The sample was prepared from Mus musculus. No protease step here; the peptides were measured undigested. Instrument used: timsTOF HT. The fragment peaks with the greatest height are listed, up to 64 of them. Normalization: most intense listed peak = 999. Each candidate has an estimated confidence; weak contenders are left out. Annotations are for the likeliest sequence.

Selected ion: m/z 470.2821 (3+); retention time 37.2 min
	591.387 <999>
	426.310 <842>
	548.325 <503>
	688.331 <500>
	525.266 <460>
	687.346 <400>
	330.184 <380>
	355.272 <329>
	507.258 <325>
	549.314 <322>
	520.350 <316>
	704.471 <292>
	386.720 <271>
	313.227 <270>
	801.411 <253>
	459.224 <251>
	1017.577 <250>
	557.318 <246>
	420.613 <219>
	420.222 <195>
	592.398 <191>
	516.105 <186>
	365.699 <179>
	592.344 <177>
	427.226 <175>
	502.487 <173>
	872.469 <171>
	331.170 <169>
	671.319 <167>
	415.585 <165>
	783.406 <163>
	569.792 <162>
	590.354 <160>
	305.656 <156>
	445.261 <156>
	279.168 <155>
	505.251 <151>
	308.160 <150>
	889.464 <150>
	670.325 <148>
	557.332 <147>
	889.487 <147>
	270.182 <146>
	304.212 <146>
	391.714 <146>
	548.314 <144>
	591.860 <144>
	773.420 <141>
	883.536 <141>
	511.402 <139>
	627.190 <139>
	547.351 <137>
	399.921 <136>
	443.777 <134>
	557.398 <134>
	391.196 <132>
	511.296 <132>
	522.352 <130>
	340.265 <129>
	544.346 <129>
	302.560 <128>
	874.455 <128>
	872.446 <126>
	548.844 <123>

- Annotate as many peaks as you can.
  {"y2": 279.17, "internal-KLI": 355.27, "internal-LAKL": 426.31, "y4": 520.35, "b5-NH3": 525.27, "b10-NH3(2+)": 557.32, "y10(2+)": 590.35, "y5": 591.39, "b6-H2O": 687.35, "b6-NH3": 688.33, "y6": 704.47, "b7-NH3": 801.41, "b8-NH3": 872.45, "b8": 889.49, "b9": 1017.58}

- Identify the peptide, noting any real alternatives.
  QTKPSYLAKLIF
How sure: 0.99